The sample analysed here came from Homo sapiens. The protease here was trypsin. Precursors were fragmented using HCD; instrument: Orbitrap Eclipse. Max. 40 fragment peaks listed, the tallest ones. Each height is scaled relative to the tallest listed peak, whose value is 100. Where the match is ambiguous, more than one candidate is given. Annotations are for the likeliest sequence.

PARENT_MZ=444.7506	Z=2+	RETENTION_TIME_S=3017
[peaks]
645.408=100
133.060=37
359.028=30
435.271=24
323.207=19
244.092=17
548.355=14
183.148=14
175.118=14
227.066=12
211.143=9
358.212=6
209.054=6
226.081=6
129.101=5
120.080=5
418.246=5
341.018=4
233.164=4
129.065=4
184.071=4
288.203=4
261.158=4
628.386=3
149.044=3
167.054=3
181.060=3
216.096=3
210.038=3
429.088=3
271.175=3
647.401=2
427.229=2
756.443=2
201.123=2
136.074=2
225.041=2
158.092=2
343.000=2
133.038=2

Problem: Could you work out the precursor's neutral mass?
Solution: 887.487 Da, which is the difference m/z − 1.00728 multiplied by 2.

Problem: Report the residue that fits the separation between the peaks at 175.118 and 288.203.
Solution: The gap amounts to 113.085; the matching residue is leucine or isoleucine (L/I) at residue mass 113.084.

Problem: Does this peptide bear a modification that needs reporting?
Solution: Modifications to report: none.

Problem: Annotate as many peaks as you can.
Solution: 175.118 (y(1)+), 288.203 (y(2)+), 435.271 (y(3)+), 548.355 (y(4)+), 645.408 (y(5)+), 323.207 (y(5)++), 244.092 (b(2)+), 158.092 (y(1)-NH3+), 271.175 (y(2)-NH3+), 418.246 (y(3)-NH3+), 628.386 (y(5)-NH3+), 756.443 (y(6)-NH3+), 226.081 (b(2)-H2O+), 227.066 (b(2)-NH3+), 216.096 (a(2)+), 183.148 (int. PI-CO), 211.143 (int. PI), 233.164 (int. IF-CO), 261.158 (int. IF), 358.212 (int. PIF), 120.080 (imm(F))

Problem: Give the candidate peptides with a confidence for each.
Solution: DQPIFLR
Estimated probability: 0.99

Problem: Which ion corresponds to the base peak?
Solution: The ion at m/z 645.408 is y(5)+, corresponding to the last 5 residues (PIFLR), charge 1+.

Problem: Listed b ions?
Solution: b2.

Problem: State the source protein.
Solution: CMP-N-acetylneuraminate-beta-galactosamide-alpha-2,3-sialyltransferase 4 (ST3GAL4, Q11206), residues 65 to 71.

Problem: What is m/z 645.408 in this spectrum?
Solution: The peak at m/z 645.408 is the ion y(5)+, which here means the last 5 residues (PIFLR), charge 1+.